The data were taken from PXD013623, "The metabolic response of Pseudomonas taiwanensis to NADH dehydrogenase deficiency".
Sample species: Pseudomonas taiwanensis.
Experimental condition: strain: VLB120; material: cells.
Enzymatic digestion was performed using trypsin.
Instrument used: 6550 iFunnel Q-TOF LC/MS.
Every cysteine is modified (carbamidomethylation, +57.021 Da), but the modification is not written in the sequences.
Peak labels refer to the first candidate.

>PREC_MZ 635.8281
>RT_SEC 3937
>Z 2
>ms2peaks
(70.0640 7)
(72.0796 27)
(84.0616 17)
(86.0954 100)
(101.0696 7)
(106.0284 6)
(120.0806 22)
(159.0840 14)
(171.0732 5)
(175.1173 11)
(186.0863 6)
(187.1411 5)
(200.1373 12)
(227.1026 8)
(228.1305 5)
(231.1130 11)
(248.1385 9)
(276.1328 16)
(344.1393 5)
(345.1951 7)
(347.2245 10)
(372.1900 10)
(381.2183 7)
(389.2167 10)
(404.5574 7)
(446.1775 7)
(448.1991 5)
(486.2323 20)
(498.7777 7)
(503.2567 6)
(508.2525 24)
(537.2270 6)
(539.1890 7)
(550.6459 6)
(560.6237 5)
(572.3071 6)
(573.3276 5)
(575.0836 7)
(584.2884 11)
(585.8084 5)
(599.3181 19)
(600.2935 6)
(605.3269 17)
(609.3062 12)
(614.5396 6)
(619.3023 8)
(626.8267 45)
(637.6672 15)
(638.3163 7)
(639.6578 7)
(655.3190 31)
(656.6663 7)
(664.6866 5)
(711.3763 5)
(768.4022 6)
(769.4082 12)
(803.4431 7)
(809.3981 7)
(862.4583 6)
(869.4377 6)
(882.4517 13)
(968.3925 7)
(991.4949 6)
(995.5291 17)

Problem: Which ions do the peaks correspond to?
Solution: 175.1173 y_1 +R, 508.2525 y_4 +GFE, 655.3190 y_5 +F, 768.4022 y_6 +L, 882.4517 y_7 +N, 995.5291 y_8 +L, 276.1328 b_2 +QF, 389.2167 b_3 +L, 503.2567 b_4 +N, 372.1900 b_3-NH3, 486.2323 b_4-NH3, 599.3181 b_5-NH3, 101.0696 a_1, 248.1385 a_2, 626.8267 precursor-H2O++, 86.0954 imm L/I, 120.0806 imm F

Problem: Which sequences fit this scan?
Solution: QFLNLFGFER
Conf.: 99%

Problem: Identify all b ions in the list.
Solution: b2, b3 and b4.

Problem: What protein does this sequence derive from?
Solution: Enoyl-[acyl-carrier-protein] reductase [NADH] (fabV, A0ABR6VBZ6), residues 374 to 383.

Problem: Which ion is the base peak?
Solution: What appears at m/z 86.0954 is imm L/I, namely the immonium ion of leucine or isoleucine.